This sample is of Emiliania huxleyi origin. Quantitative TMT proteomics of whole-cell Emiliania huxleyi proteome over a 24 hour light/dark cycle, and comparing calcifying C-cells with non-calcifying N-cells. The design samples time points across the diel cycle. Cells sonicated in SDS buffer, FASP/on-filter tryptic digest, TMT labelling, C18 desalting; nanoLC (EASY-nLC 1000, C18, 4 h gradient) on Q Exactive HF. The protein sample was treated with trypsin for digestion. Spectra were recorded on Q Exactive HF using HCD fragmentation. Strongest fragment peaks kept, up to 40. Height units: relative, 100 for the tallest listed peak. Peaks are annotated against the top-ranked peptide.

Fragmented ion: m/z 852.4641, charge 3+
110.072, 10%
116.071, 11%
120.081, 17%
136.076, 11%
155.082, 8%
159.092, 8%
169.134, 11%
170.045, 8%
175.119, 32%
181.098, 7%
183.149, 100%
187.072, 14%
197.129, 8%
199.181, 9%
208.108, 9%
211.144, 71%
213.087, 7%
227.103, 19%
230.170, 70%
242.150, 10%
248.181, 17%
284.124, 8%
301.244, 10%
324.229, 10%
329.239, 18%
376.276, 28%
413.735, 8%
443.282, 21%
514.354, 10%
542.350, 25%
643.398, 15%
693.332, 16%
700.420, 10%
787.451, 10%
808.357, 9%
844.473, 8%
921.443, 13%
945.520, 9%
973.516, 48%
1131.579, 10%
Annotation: y1 +R 175.119 | y5 693.332 | y6 +D 808.357 | y7 +L 921.443 | y9 +PL 1131.579 | b1 +[TMT6plex]-V 329.239 | b2 +N 443.282 | b3 +V 542.350 | b4 +T 643.398 | b5 +G 700.420 | b6 +S 787.451 | b7 +G 844.473 | b8 +E 973.516 | a1 301.244 | a3 514.354 | a8 945.520 | int. GEP 284.124 | int. PLI 324.229 | Imm-F 120.081 | tag ion 230.170
Interpretation: [TMT6plex]-VNVTGSGEPLIQPLLDNQFER - confident, 99%
Mods: a TMT 6/10/11-plex tag on the N-terminus; Explained intensity: 50%; Observed mass: 2554.370 Da; Stretches of unproven order: P9-Q12, P13-L14, N17-E20